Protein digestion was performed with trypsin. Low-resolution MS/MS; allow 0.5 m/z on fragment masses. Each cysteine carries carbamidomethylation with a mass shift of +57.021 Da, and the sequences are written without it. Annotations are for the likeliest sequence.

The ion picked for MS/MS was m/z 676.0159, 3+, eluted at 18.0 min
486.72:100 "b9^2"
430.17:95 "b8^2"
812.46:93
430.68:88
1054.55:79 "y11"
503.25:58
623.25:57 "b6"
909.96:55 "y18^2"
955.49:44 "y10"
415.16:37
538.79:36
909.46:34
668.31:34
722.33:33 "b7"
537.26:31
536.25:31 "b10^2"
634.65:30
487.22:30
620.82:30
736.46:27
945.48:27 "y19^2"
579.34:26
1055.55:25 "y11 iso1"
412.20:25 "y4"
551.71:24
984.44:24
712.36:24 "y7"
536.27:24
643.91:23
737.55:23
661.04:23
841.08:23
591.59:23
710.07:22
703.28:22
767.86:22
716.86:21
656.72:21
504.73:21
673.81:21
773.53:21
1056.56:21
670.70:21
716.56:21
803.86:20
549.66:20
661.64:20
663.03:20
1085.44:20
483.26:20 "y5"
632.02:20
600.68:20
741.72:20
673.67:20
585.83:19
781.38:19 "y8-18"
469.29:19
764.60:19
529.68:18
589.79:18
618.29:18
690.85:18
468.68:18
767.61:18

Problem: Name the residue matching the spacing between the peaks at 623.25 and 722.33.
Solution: The separation is 99.08, consistent with valine (V) at residue mass 99.07.

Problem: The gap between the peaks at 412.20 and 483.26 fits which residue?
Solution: Gap of 71.06 observed, consistent with residue mass 71.04 for alanine (A).

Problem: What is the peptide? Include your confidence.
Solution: HAVEADVHIVGVSTQAAGHK (confident, 99%)

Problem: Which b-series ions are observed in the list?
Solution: b6, b7, b8, b9 and b10.

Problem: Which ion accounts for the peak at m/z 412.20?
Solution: m/z 412.20 corresponds to y4, i.e. the last 4 residues (AGHK), charge 1+.